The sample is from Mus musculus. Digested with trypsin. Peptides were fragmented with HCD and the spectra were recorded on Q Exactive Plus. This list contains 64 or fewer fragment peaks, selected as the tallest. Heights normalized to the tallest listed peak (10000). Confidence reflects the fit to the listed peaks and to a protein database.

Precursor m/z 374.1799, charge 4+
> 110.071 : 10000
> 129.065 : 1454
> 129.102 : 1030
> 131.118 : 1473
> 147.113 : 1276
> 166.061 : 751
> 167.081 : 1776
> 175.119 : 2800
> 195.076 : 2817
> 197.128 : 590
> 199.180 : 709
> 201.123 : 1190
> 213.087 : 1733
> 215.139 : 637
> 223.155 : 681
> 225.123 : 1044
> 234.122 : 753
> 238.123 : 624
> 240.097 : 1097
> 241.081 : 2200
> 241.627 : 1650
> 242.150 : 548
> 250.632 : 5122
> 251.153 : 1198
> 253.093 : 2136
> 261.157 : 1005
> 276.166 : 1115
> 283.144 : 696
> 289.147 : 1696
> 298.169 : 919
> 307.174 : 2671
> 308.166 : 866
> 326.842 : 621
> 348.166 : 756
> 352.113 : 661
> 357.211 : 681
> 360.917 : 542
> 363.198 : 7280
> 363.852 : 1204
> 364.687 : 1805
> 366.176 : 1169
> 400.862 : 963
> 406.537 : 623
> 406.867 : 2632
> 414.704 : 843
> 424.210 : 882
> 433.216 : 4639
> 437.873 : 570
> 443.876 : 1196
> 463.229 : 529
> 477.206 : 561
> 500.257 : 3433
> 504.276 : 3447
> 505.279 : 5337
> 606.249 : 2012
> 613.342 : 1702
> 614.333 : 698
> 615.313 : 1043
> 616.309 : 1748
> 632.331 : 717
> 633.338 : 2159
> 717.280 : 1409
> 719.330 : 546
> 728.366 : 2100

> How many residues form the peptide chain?
Peptide length = 12 residues.

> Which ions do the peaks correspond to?
y1 at 175.119, y2 at 276.166, y3 at 363.198, y4 at 500.257, y4++ at 250.632, y5 at 613.342, y5++ at 307.174, y6 at 728.366, y6++ at 364.687, y7++ at 433.216, y7+++ at 289.147, y8+++ at 326.842, y4-H2O++ at 241.627, y5-H2O++ at 298.169, y7-H2O++ at 424.210, b2-H2O at 241.081, int(HD) at 253.093, int(LHD) at 366.176, imm H at 110.071

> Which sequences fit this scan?
EEQELHDIHSTR - 99%

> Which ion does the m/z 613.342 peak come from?
At m/z 613.342: y5, corresponding to the last 5 residues (IHSTR), charge 1+.